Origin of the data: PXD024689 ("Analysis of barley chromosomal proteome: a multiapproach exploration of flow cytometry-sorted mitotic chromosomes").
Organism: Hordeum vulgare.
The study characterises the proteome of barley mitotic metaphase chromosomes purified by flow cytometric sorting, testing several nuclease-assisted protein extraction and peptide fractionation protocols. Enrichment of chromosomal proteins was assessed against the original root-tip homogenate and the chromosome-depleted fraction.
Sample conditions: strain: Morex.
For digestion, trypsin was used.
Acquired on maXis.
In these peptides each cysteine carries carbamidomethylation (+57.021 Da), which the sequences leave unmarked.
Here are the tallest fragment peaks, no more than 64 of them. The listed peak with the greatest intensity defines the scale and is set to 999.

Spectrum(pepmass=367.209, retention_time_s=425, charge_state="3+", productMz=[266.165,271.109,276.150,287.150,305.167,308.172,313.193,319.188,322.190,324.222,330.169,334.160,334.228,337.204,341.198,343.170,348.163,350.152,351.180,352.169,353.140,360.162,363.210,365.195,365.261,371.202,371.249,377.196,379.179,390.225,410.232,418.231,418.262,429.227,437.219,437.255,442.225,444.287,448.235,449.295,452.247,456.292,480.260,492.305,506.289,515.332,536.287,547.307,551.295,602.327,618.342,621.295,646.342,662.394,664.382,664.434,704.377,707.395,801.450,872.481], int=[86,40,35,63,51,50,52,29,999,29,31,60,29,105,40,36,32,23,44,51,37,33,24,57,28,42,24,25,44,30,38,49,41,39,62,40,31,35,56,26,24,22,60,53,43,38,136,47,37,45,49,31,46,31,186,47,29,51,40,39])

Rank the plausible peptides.
AGVAHKVDFR (secure, 99%)

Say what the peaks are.
y2+ = 322.190 | y5+ = 664.382 | y4+ = 536.287 | int. HK = 266.165 | y3+ = 437.219 | int. HKVD = 480.260 | int. GVAH = 365.195 | int. VAH = 308.172 | b6-NH3+ = 547.307 | y6+ = 801.450 | y7+ = 872.481

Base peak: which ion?
The signal at m/z 322.190 is annotated y2+: the last 2 residues (FR), charge 1+.

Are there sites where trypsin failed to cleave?
n = 1; after K6.

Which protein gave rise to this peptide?
Predicted protein (LOC123411823, F2E2Z7), residues 128 to 137 (other genes whose proteins hold it: 3).